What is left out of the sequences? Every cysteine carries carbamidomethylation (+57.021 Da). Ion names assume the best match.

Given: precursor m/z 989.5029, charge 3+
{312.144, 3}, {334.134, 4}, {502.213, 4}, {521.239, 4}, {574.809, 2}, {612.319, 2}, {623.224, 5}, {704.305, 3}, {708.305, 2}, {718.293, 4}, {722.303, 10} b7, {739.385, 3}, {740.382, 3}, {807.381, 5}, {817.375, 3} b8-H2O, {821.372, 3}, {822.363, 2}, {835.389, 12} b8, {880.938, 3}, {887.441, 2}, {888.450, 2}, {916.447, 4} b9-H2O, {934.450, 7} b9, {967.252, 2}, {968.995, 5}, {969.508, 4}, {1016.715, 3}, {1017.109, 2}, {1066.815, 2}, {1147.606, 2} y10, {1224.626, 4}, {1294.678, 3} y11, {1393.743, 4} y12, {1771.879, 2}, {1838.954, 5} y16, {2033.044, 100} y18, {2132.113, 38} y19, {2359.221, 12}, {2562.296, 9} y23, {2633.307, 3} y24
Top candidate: VSFADSDIVPPASTWVFPTLGIMHHNK (fairly high, 90%)
Elemental formula: C137H204N34O38S | Monoisotopic mass: 2965.4796 Da | Precursor error: +2.4 ppm | Share of listed intensity explained: 69% | Bonds covered: 9 of 26 | Protein match: Elongation factor 1-gamma (Eef1g, Q9D8N0) | Location: 99-125 | Species: Mus musculus | Observed mass: 2965.487 Da | Specificity: one end was not made by the enzyme | Order not fixed by the main ion series: V1-F3, D5-D7, A12-W15, P18-K27

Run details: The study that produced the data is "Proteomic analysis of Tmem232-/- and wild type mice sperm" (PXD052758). Taxonomy: Mus musculus. Conditions of this sample: material: sperm from caudal epididymis; time: 8 weeks old; multiplexed genotypes: Tmem232 knockout and wild type. Digestion enzyme: trypsin. These spectra were measured on timsTOF Pro. Fragment peaks have been charge-reduced to 1+ wherever their charge could be determined.